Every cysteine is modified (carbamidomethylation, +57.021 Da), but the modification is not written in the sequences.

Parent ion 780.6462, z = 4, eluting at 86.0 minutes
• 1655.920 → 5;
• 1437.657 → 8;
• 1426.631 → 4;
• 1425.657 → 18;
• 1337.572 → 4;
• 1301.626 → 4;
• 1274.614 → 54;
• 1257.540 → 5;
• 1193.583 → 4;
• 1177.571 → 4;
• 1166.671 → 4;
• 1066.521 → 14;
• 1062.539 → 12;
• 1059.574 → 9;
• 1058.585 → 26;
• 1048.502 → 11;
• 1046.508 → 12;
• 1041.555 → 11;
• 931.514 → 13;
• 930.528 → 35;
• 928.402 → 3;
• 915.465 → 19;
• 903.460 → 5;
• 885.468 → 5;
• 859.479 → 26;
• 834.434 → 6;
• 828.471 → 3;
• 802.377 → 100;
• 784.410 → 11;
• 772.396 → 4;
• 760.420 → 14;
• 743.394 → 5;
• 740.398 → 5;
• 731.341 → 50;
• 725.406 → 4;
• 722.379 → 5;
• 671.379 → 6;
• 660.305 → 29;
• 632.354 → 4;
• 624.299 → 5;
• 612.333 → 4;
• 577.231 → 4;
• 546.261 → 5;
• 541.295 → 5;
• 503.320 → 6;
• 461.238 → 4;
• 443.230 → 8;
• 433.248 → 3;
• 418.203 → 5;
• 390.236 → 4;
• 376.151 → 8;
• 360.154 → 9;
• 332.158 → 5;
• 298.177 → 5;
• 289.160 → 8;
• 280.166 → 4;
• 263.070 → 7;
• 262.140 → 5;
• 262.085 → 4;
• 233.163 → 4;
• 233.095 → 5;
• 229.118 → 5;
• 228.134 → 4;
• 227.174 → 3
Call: LDM[Oxidation]NSGDFQEAIKPISDAIQAVQEIKDK
Chance of being right: 0.90
Could also be: none
Explained intensity: 27% | Bond coverage: 12 of 27 | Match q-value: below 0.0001 | From protein: Adenylyl cyclase-associated protein (SMACR_01847, A0A8S9A8E0) | Location: 123-150 | Order taken from the database: L1-D2, N4-S5, G6-I12, K13-I19, D27-K28
Identified fragments: y2 at 262.140; y3 at 390.236; y4 at 503.320; y5 at 632.354; y6 at 760.420; y7 at 859.479; y8 at 930.528; y9 at 1058.585; y25^3+ at 915.465; b2 at 229.118; b3 at 376.151; b5 at 577.231; b12 at 1337.572; y6-NH3 at 743.394; y9-NH3 at 1041.555; internal PIS-H2O at 280.166; internal PIS at 298.177
Another precursor seems to contribute: MTPLPSIYYPDFIAANQENR, charge 3, m/z 780.72; its peaks: b2 at 233.095; y2 at 289.160; y3 at 418.203; b4 at 443.230; y4 at 546.261; y5 at 660.305; y6 at 731.341; b7 at 740.398; y7 at 802.377; b8 at 903.460; y9 at 1062.539; y11 at 1274.614

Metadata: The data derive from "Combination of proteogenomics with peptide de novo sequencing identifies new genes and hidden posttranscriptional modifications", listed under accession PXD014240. Biological source: Sordaria macrospora. Experimental condition: strain: R19027 (wild type); genotype: wild type; genome: PRJNA391581; material: mycelium; time: 7 days; medium: BMM liquid medium; method: trypsin digestion, pH 8. enzyme=trypsin.